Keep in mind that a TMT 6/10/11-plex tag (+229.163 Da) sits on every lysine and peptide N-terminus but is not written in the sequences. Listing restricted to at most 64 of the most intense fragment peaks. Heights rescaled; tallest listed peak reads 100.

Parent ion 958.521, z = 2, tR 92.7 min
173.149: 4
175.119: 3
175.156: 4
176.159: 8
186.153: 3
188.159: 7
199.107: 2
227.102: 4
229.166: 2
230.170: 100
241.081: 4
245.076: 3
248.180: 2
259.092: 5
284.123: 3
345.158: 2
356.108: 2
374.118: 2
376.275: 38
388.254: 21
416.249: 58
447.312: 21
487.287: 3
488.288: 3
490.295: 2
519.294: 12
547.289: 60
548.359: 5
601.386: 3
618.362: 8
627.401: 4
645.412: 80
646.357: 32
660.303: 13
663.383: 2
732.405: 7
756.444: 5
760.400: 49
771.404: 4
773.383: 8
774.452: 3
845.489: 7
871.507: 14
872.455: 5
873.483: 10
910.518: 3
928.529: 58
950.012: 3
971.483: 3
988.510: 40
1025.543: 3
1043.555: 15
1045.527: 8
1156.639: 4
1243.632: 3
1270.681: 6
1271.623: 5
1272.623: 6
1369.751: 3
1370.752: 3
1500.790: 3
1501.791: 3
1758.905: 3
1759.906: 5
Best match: WMVNIDGPEPTAK (0.99)
Modifications: only the fixed ones; Chemical formula: C81[13C]8H140N18[15N]2O24S; Monoisotopic mass: 1915.0279 Da; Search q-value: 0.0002; Protein match: Stretchin-Mlck, isoform R (Strn-Mlck, A1ZA73); Species: Drosophila melanogaster; Observed mass: 1915.027 Da
Peaks accounted for: 199.107 int. PT, 227.102 int. PE, 230.170 intact tag, 284.123 int. GPE, 345.158 int. MVN, 376.275 y1, 388.254 a1, 416.249 b1, 447.312 y2, 519.294 a2, 547.289 b2, 548.359 y3, 618.362 a3, 627.401 y4-H2O, 645.412 y4, 646.357 b3, 732.405 a4, 756.444 y5-H2O, 760.400 b4, 774.452 y5, 845.489 a5, 871.507 y6, 873.483 b5, 910.518 y7-H2O, 928.529 y7, 950.012 prec-NH3(2+), 971.483 b6-NH3, 988.510 b6, 1025.543 y8-H2O, 1043.555 y8, 1045.527 b7, 1156.639 y9, 1243.632 a9, 1270.681 y10, 1271.623 b9, 1272.623 b9 13C, 1369.751 y11, 1370.752 y11 13C, 1500.790 y12, 1501.791 y12 13C

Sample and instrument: The sample was taken from Drosophila melanogaster. Conditions of this sample: run type: fraction series; strain: w1118; material: thorax (skeletal muscle), male; mixed conditions: age 1 week and 8 weeks; fraction: 1. Protease for the digest: trypsin. Instrument: Orbitrap Fusion (fragmentation by HCD).